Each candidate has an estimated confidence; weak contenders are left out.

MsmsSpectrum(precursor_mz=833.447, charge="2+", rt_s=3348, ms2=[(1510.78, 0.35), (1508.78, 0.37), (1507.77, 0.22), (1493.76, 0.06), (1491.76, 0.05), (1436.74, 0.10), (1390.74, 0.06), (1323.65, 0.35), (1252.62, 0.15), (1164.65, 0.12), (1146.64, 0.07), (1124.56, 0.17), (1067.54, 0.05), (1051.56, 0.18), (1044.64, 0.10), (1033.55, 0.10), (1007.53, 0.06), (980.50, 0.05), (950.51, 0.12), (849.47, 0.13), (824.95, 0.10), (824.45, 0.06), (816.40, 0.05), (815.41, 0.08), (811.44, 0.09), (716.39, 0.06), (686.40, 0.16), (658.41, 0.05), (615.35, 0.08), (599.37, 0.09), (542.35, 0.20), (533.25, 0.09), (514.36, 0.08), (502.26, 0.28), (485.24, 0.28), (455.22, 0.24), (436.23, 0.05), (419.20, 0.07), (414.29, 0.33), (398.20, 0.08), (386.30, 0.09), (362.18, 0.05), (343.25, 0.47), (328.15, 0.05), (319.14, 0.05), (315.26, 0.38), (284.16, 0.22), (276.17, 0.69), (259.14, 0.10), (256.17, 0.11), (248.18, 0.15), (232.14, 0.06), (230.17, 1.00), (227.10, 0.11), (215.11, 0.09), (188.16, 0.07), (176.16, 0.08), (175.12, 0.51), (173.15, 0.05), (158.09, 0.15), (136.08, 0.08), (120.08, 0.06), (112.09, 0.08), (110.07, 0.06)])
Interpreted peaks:
230.17 whole tag
276.17 y2
175.12 y1
343.25 b1
315.26 a1
1323.65 y12
414.29 b2
502.26 y4
485.24 y4-NH3
542.35 b3
1051.56 b8
1124.56 y10
686.40 b5
1252.62 y11
158.09 y1-NH3
849.47 b6
950.51 b7
1164.65 b9
227.10 internal PE
1033.55 b8-H2O
259.14 y2-NH3
824.95 parent-NH3++
599.37 b4
386.30 a2
136.08 imm. Y
615.35 y5
112.09 imm. R-NH3
514.36 a3
1146.64 b9-H2O
716.39 y6
1390.74 b11
824.45 parent-H2O++
1067.54 y9
328.15 internal PET
658.41 a5
980.50 y8
Top hit: [+229.1629]-LAQGSYTTLPETR (prob. 99%)
Modified residues: a TMT 6/10/11-plex tag on the N-terminus; Calculated mass: 1664.8936 Da; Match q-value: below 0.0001; Protein match: Nebulin (NEB, F6U1P4); Residues: 6872-6884; Protein's organism: Equus caballus; Stretches of unproven order: P10-E11

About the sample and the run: organism=Equus caballus. Sample conditions: strain: Warmblood; material: gluteus medius muscle; mixed groups: myofibrillar myopathy and control horses in one TMT10 set; extract: RIPA buffer protein extract, tryptic peptides. The sample was digested using trypsin. Mass spectrometer: Q Exactive HF.